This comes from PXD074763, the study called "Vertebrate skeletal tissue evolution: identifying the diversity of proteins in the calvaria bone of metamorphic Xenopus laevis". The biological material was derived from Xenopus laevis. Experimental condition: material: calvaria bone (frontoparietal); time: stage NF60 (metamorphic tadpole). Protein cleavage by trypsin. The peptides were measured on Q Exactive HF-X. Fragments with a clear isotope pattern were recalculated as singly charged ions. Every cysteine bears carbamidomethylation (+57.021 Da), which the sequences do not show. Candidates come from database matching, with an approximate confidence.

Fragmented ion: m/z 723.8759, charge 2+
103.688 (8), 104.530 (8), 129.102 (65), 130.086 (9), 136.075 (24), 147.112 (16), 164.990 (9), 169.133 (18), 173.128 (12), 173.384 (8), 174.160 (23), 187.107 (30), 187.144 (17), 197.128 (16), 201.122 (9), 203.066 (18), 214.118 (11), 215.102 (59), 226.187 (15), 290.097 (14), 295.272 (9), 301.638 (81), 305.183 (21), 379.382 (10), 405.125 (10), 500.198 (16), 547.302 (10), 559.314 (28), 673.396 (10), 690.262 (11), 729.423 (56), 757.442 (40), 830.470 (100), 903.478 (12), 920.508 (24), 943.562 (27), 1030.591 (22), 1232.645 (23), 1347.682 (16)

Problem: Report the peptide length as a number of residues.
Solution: Length: 14 residues.

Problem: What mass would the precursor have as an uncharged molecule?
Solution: The expression (m/z − 1.00728) × 2 evaluates to 1445.737 Da.

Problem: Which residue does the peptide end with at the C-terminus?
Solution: Lysine (K).

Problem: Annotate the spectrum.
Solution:
147.11	y1 +K
559.31	y5
729.42	y7 +GL
830.47	y8 +T
943.56	y9 +L
1030.59	y10 +S
1232.65	y12 +SD
1347.68	y13 +D
215.10	b2 +VD
129.10	y1-H2O
130.09	y1-NH3
201.12	y2-NH3
187.11	a2
203.07	int. DS
290.10	int. SDS
405.13	int. DSDS

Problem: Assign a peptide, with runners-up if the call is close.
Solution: VDSDSLTGLNNLAK, almost certain

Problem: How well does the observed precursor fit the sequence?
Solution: Computed m/z 723.8754, giving +0.7 ppm error.

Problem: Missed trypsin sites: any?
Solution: None present.

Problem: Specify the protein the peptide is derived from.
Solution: Decorin (dcn.S, Q6GNX8), residues 241 to 254.

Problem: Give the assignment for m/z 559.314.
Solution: The ion at m/z 559.314 is y5, corresponding to the last 5 residues (NNLAK), charge 1+.